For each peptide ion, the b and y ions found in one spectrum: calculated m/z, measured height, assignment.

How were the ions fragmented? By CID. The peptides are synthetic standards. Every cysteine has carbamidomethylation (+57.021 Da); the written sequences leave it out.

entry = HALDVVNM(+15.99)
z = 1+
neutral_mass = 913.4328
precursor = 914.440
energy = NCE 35
m/z,int,assignment
280.096,40,y2
322.187,40,b3
379.165,50,y3
437.214,230,b4
478.233,30,y4
536.283,629,b5
593.260,40,y5
635.351,999,b6
706.344,150,y6
749.394,619,b7
777.381,40,y7
$$$$

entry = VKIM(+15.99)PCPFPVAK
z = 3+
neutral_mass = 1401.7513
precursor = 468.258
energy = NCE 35
m/z,int,assignment
147.113,20,y1
159.113,10,y3++
228.171,60,b2
244.649,20,b4++
317.218,20,y3
329.700,130,y6++
341.255,170,b3
373.190,659,b6++
414.271,220,y4
421.717,30,b7++
458.241,350,y8++
488.290,140,b4
495.251,110,b8++
531.759,50,y9++
543.777,10,b9++
561.340,30,y5
585.343,20,b5
588.301,240,y10++
593.312,40,b10++
628.830,40,b11++
652.349,100,y11++
658.392,999,y6
745.374,50,b6
915.476,30,y8
$$$$

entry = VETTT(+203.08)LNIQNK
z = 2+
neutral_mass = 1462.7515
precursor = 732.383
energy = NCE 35
m/z,int,assignment
229.118,230,b2
261.156,340,y2
330.166,130,b3
389.214,490,y3
431.214,80,b4
502.298,390,y4
517.280,160,y7++
616.341,999,y5
618.328,290,y9++
682.849,90,y10++
848.425,10,b6
962.468,60,b7
1033.552,509,y7
1075.552,170,b8
1134.600,160,y8
1203.610,110,b9
1235.648,130,y9
1317.653,40,b10
$$$$

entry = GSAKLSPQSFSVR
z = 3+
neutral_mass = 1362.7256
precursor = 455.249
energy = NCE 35
m/z,int,assignment
254.648,87,y4++
274.187,43,y2
298.164,130,y5++
321.184,87,b7++
344.193,43,b4
361.219,391,y3
362.193,130,y6++
385.214,999,b8++
410.719,521,y7++
428.730,478,b9++
502.264,130,b10++
508.288,521,y4
544.309,391,b6
545.780,174,b11++
595.320,912,y5
610.343,174,y11++
769.420,130,b8
$$$$

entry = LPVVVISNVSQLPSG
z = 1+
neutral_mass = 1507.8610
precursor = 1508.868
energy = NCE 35
m/z,int,assignment
508.349,20,b5
621.433,10,b6
822.508,10,b8
921.577,80,b9
1008.609,20,b10
1136.667,260,b11
1249.751,999,b12
1433.836,20,b14
$$$$

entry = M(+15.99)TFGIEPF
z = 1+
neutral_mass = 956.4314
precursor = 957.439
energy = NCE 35
m/z,int,assignment
392.182,40,y3
396.159,40,b3
453.180,30,b4
562.287,30,y5
566.264,160,b5
695.307,999,b6
709.356,160,y6
792.360,40,b7
$$$$

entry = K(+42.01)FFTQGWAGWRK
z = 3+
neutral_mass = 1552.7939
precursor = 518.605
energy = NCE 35
m/z,int,assignment
273.661,20,y4++
309.180,50,y5++
318.181,130,b2
376.192,10,b6++
402.219,30,y6++
430.730,110,y7++
465.250,70,b3
469.232,40,b7++
489.293,30,y3
494.759,50,y8++
504.751,50,b8++
545.283,230,y9++
546.315,180,y4
566.297,20,b4
617.352,170,y5
618.817,999,y10++
692.352,340,y11++
694.356,30,b5
704.352,30,b11++
751.377,60,b6
803.431,20,y6
860.453,20,y7
937.457,20,b7
$$$$

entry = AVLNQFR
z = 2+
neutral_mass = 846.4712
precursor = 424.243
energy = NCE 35
m/z,int,assignment
171.113,260,b2
175.119,40,y1
284.197,110,b3
322.187,140,y2
339.190,649,y5++
388.724,90,y6++
398.240,70,b4
450.246,100,y3
526.298,80,b5
564.289,370,y4
673.367,20,b6
677.373,999,y5
$$$$

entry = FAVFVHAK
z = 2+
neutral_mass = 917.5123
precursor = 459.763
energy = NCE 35
m/z,int,assignment
147.113,10,y1
218.150,60,y2
219.113,509,b2
318.181,180,b3
350.711,380,y6++
355.209,70,y3
386.229,90,y7++
454.277,160,y4
465.250,20,b4
564.318,30,b5
601.346,729,y5
700.414,999,y6
701.377,230,b6
771.451,110,y7
772.414,70,b7
$$$$

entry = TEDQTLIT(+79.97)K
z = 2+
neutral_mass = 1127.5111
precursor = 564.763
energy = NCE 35
m/z,int,assignment
231.098,430,b2
277.651,10,y4++
328.127,210,y2
346.124,130,b3
392.204,20,y6++
441.211,170,y3
449.718,40,y7++
474.183,140,b4
514.239,50,y8++
554.295,180,y4
575.231,40,b5
655.343,220,y5
688.315,130,b6
783.401,180,y6
801.399,210,b7
898.428,999,y7
982.413,20,b8
1027.471,10,y8
$$$$

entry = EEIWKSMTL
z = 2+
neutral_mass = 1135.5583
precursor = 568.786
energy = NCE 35
m/z,int,assignment
233.150,460,y2
259.092,160,b2
343.679,40,b5++
364.190,50,y3
372.177,70,b3
383.202,30,y6++
387.195,20,b6++
439.744,360,y7++
451.222,180,y4
452.715,70,b7++
503.239,819,b8++
504.265,170,y8++
558.256,70,b4
579.317,999,y5
686.351,40,b5
765.396,819,y6
773.383,20,b6
878.480,340,y7
904.423,100,b7
1005.471,140,b8
$$$$

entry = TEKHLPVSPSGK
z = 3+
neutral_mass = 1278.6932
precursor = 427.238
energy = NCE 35
m/z,int,assignment
231.098,60,b2
291.166,150,y3
305.171,190,b5++
336.190,999,y7++
353.698,70,b6++
388.219,80,y4
392.732,80,y8++
403.232,120,b7++
446.748,30,b8++
461.261,40,y9++
475.251,210,y5
496.251,80,b4
525.309,110,y10++
567.301,30,b11++
574.320,80,y6
589.830,20,y11++
609.336,380,b5
671.372,310,y7
$$$$

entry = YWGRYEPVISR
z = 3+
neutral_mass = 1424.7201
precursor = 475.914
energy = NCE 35
m/z,int,assignment
175.119,10,y1
262.151,30,y2
286.182,300,y5++
350.150,280,b2
350.703,70,y6++
375.235,210,y3
428.193,260,b6++
526.253,100,b8++
538.796,999,y9++
571.356,350,y5
582.795,30,b9++
631.836,350,y10++
855.378,150,b6
$$$$